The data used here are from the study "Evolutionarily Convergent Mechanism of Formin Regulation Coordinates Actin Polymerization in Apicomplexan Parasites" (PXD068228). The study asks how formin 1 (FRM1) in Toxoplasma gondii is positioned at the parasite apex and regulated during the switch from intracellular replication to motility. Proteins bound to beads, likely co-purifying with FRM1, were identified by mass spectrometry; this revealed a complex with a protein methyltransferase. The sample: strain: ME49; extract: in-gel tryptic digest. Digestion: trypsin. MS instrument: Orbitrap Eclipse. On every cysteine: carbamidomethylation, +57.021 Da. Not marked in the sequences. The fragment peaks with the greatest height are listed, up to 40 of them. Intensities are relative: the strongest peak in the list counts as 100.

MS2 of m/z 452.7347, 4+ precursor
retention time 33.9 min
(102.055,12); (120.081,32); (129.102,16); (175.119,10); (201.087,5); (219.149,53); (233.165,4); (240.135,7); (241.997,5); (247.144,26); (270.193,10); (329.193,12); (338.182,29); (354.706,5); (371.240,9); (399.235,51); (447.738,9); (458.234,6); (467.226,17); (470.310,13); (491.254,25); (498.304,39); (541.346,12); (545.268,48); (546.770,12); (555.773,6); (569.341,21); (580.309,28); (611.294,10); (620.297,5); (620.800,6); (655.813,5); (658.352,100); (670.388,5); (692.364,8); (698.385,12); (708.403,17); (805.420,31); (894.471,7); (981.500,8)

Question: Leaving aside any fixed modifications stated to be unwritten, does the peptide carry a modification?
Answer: No, nothing to report.

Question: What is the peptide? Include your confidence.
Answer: RLEVAEESGEKIEYR (99%)

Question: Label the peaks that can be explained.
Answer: 102.055 (imm. E); 175.119 (y1); 201.087 (int(AE)); 270.193 (b2); 338.182 (y2); 354.706 (y5²⁺); 371.240 (a3); 399.235 (b3); 447.738 (y7²⁺); 467.226 (y3); 470.310 (a4); 491.254 (y8²⁺); 498.304 (b4); 541.346 (a5); 545.268 (b14³⁺); 546.770 (y9-H2O²⁺); 555.773 (y9²⁺); 569.341 (b5); 580.309 (y4); 611.294 (y10-H2O²⁺); 620.297 (y10²⁺); 620.800 (y10²⁺ iso1); 655.813 (y11²⁺); 670.388 (a6); 698.385 (b6); 708.403 (y5); 894.471 (y7); 981.500 (y8)
Further peaks fit a co-eluting peptide: VFLSEGPR (2+, m/z 452.75): 247.144 (b2); 329.193 (y3); 458.234 (y4); 658.352 (y6); 805.420 (y7)